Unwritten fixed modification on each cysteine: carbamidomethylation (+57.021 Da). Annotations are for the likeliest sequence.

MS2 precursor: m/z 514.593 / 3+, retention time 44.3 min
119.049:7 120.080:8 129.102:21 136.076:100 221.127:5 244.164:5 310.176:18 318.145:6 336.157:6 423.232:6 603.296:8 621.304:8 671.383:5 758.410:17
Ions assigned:
* 136.076 = Y immonium
* 129.102 = y1-H2O
* 310.176 = y2
* 758.410 = y6
* 621.304 = b5
* 603.296 = b5-H2O
* 120.080 = F immonium
* 336.157 = STF internal
* 318.145 = STF-H2O internal
* 671.383 = y5
Peptide: KNYQSYSTFIYK
Match probability: 90%
Modified residues: none
Calculated monoisotopic mass: 1540.7562 Da
Matched intensity: 90%
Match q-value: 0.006
Precursor neutral mass: 1540.757 Da

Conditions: The proteins packaged in purified particles of medusavirus, a large DNA virus from hot spring water that infects Acanthamoeba, were identified. A single shotgun proteomics run of the purified virions was acquired. Recorded for this sample: organism: Medusavirus; material: purified virus particles; extract: whole virion proteins, tryptic digest; genome: AP018495. The proteins were cleaved with trypsin. Spectra from Q Exactive Plus.